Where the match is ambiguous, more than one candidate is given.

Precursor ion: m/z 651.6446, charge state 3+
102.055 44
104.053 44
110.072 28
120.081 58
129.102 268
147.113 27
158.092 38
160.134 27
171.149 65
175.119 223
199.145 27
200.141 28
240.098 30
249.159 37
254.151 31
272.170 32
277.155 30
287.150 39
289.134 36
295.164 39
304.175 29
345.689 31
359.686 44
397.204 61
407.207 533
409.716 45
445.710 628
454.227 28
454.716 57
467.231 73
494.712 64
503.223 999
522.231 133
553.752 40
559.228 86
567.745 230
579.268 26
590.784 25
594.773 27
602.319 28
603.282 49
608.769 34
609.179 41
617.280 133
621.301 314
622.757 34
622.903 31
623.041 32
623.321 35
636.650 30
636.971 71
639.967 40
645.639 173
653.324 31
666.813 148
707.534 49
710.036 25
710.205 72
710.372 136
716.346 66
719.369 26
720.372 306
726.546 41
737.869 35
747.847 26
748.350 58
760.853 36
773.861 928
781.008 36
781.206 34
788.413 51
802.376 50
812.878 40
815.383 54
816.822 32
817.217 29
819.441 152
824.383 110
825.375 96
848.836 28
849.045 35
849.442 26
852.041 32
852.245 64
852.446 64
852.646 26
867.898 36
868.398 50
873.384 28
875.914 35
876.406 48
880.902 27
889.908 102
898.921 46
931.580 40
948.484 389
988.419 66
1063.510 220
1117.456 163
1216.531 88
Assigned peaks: {"175.119": "y1 +R", "407.207": "y3 +TM", "522.231": "y4 +D", "621.301": "y5 +V", "720.372": "y6 +V", "819.441": "y7 +V", "948.484": "y8 +E", "1063.510": "y9 +D", "760.853": "y13 2+", "825.375": "y14 2+ +E", "304.175": "b2 +FR", "295.164": "b4 2+ +ER", "359.686": "b5 2+ +E", "445.710": "b7 2+ +GD", "503.223": "b8 2+ +D", "567.745": "b9 2+ +E", "617.280": "b10 2+ +V", "666.813": "b11 2+ +V", "716.346": "b12 2+ +V", "773.861": "b13 2+ +D", "824.383": "b14 2+ +T", "889.908": "b15 2+ +M", "158.092": "y1-NH3", "289.134": "y2-NH3", "287.150": "b2-NH3", "873.384": "b7-NH3", "988.419": "b8-NH3", "494.712": "b8-NH3 2+", "1117.456": "b9-NH3", "559.228": "b9-NH3 2+", "1216.531": "b10-NH3", "608.769": "b10-NH3 2+", "815.383": "b14-H2O 2+", "880.902": "b15-H2O 2+", "645.639": "precursor-H2O 3+", "171.149": "VV-CO internal", "199.145": "VV internal", "102.055": "immonium E", "104.053": "immonium M", "120.081": "immonium F"}
Candidates:
1) FREREGDDEVVVDTMR, 99%
Modified residues: none
Chemical formula: C80H129N25O30S
Theoretical neutral mass: 1951.9058 Da
Error: +3.2 ppm
Explained intensity: 73%
Bonds covered: 13 of 15
Taxon: Akkermansia muciniphila
Neutral mass: 1951.912 Da

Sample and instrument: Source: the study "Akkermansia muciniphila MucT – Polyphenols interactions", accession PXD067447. The biological source of the sample is Akkermansia muciniphila ATCC BAA-835. Proteolysis was carried out with trypsin. Mass spectrometer Orbitrap Exploris 480, fragmentation HCD.